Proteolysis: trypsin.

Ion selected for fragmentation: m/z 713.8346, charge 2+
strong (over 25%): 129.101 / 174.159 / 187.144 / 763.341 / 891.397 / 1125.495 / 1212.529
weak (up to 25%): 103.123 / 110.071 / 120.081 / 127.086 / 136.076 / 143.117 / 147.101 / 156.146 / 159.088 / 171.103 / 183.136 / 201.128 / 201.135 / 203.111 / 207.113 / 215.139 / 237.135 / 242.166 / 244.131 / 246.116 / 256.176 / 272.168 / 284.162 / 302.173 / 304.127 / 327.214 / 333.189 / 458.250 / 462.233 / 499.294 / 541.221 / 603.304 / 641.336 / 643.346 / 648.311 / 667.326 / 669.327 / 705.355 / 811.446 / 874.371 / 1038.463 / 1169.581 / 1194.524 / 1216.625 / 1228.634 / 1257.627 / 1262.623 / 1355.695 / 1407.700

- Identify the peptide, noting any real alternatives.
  {"TLSSFQDWEGTR": "99%"}

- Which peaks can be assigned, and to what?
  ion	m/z
y3	333.189
y4	462.233
y5	648.311
y6	763.341
y7	891.397
y8	1038.463
y9	1125.495
y10	1212.529
b2	215.139
b3	302.173
y7-NH3	874.371
y10-H2O	1194.524
b3-H2O	284.162
a2	187.144
immonium F	120.081

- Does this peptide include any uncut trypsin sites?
  No missed sites.

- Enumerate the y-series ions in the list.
  y3, y4, y5, y6, y7, y8, y9 and y10.